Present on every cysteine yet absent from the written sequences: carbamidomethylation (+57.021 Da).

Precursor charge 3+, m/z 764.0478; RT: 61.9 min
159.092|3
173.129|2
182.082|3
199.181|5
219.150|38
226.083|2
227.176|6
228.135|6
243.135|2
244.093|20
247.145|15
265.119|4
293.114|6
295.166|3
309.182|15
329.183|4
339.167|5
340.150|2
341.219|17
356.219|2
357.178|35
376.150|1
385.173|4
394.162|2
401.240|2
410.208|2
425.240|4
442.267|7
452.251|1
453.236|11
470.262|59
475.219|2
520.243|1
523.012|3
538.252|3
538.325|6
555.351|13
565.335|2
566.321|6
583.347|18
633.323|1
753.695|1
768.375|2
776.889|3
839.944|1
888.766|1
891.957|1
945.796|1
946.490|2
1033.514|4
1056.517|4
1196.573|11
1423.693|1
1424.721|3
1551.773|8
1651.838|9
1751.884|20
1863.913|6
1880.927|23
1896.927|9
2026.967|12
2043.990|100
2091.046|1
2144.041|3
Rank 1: FVYETVQNIYSAKKENIDE (0.90)
Modifications: none | Formula: C103H156N24O35 | Monoisotopic mass: 2289.1165 Da | Mass error: +2.2 ppm | Explained intensity: 59% | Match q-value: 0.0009 | Protein match: F-box only protein 21 (FBXO21, O94952) | Location: 610-628 | Organism: Homo sapiens | Measured neutral mass: 2289.122 Da
Peak assignments: 219.150 = a2, 226.083 = int EN-H2O, 228.135 = int VQ, 244.093 = int EN, 247.145 = b2, 265.119 = int YE-CO, 293.114 = int YE, 329.183 = int TVQ, 339.167 = int ENI-H2O, 357.178 = int ENI, 376.150 = int YET-H2O, 394.162 = int YET, 410.208 = b3, 891.957 = b15-H2O^2+, 946.490 = y8, 1033.514 = y9, 1196.573 = y10, 1423.693 = y12, 1551.773 = y13, 1751.884 = y15, 1863.913 = y16-NH3, 1880.927 = y16, 1896.927 = b16-H2O, 2026.967 = y17-NH3, 2043.990 = y17

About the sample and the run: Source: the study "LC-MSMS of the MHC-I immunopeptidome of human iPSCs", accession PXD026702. The sample was obtained from Homo sapiens. Enzyme field: none; sample not digested. The mass spectrometer was Q Exactive HF.